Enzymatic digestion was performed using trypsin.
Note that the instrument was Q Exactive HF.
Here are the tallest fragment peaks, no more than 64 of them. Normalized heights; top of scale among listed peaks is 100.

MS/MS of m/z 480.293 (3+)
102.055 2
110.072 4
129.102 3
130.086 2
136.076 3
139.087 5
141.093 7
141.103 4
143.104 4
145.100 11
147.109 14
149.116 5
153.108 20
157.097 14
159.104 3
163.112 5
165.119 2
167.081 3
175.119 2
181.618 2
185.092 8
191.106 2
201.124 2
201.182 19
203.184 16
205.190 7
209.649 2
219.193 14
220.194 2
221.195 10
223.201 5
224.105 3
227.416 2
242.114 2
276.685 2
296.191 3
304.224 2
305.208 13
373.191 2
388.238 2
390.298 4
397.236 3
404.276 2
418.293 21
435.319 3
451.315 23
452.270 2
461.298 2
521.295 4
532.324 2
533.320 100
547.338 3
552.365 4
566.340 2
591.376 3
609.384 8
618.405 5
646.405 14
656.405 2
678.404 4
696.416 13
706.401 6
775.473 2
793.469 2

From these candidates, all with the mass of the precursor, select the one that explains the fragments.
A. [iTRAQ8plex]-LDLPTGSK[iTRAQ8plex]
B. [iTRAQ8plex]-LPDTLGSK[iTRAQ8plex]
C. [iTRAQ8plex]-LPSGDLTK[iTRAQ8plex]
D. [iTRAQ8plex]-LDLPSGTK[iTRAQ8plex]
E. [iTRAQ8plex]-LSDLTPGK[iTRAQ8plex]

Best fit: D

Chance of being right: 0.99
Peak labels:
b2	533.320
y1	451.315
b1	418.293
b3	646.405
internal-PS-CO	157.097
y4	696.416
y3	609.384
internal-PS	185.092
a3	618.405
y2	552.365
a1	390.298
y4-H2O	678.404
y3-H2O	591.376
y3-H2O^2	296.191
y5^2	397.236
internal-PS-H2O	167.081
y5-H2O^2	388.238
y5	793.469
y2^2	276.685
internal-PSG	242.114